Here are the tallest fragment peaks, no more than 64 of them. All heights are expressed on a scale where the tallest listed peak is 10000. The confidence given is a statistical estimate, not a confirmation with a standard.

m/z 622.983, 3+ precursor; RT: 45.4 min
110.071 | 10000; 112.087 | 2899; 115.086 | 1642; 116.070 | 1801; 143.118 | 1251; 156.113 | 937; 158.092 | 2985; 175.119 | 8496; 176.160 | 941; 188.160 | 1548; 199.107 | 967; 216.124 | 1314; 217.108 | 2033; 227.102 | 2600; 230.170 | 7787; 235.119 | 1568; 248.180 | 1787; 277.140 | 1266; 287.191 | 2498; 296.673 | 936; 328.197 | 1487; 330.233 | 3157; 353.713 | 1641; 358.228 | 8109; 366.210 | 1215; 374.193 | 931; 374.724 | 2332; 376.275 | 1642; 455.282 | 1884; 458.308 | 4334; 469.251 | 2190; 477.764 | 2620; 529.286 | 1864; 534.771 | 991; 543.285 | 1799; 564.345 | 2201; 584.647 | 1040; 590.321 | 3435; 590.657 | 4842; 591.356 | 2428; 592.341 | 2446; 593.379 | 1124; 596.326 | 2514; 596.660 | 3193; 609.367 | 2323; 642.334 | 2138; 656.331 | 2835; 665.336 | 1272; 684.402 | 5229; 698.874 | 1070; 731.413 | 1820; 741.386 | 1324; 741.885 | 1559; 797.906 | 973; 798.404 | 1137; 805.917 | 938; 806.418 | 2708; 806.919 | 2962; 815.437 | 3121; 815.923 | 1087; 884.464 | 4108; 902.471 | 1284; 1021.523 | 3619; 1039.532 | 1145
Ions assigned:
110.071 imm(H)
112.087 imm(R-NH3)
158.092 y1-NH3
175.119 y1
199.107 internal PE-CO
227.102 internal PE
230.170 tag ion
235.119 internal PH
287.191 b1
296.673 b4++
328.197 y3-NH3
330.233 a2
358.228 b2
366.210 b5-NH3++
374.724 b5++
455.282 b3
458.308 y4
477.764 b7-H3PO4++
543.285 b8-H3PO4++
564.345 a4
590.321 prec-H3PO4+++
590.657 prec-H3PO4+++ M+1
592.341 b4
656.331 b10-H3PO4++
684.402 y6
731.413 b5-NH3
741.386 b12-H3PO4++
741.885 y13-H3PO4++
815.437 y7
884.464 y8-H3PO4
1021.523 y9-H3PO4
Match: (tmt)-GAPHRHS(ph)MPELGLR
Confidence: very strong, 99%
Alternatives: none
Modifications: a TMT 6/10/11-plex tag on the N-terminus and phosphorylation on S7
Formula: C74[13C]4H129N25[15N]O23PS
Calculated monoisotopic mass: 1865.9287 Da
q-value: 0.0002
Protein match: Prickle planar cell polarity protein 3 (PRICKLE3, O43900)
Organism: Homo sapiens
Residues the ladder does not order: H6-S7, P9-E10, L11-L13

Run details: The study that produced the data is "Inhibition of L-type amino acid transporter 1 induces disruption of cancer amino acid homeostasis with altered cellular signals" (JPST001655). Source species: Homo sapiens. Sample details: material: biliary tract cancer cells; strain: KKU-213; time: 30 min; extract: Fe(III)-IMAC phosphopeptide enrichment. Enzyme used for proteolysis: trypsin. Analysis was carried out on Q Exactive.